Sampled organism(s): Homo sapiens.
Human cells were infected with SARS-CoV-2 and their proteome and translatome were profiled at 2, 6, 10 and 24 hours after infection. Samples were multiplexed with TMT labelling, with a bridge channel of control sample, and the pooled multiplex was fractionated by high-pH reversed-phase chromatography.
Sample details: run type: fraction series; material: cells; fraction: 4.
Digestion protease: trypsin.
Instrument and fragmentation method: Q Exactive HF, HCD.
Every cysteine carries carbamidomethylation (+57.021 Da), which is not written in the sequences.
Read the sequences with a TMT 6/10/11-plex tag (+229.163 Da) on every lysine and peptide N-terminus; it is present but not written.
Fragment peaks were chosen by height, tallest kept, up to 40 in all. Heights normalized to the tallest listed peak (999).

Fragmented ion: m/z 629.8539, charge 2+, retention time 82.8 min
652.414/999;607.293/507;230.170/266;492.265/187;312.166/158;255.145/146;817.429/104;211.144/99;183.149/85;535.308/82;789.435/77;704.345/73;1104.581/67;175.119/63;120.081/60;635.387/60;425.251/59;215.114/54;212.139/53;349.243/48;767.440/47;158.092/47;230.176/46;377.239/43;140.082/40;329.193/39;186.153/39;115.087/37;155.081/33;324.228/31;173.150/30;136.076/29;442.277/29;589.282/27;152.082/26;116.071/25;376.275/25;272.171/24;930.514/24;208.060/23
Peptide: FDDPLLGPR - secure, 99%
Formula: C55[13C]4H92N13[15N]O16
Calculated mass: 1257.6920 Da
Error: +1.0 ppm
Explained intensity: 85%
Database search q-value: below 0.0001
Protein match: Leucine--tRNA ligase, cytoplasmic (LARS1, Q9P2J5)
Protein positions: 1118-1126
Observed mass: 1257.693 Da
Peak annotations: {"imm F": 120.081, "internal-GP": 155.081, "y1-NH3+": 158.092, "y1+": 175.119, "internal-PL-CO": 183.149, "internal-PL": 211.144, "whole tag": 230.170, "y2-NH3+": 255.145, "y2+": 272.171, "y3-NH3+": 312.166, "internal-PLL": 324.228, "y3+": 329.193, "a1+": 349.243, "b1+": 377.239, "y4-NH3+": 425.251, "y4+": 442.277, "b2+": 492.265, "b3-H2O+": 589.282, "b3+": 607.293, "y6-NH3+": 635.387, "y6+": 652.414, "b4+": 704.345, "y7+": 767.440, "a5+": 789.435, "b5+": 817.429, "b6+": 930.514}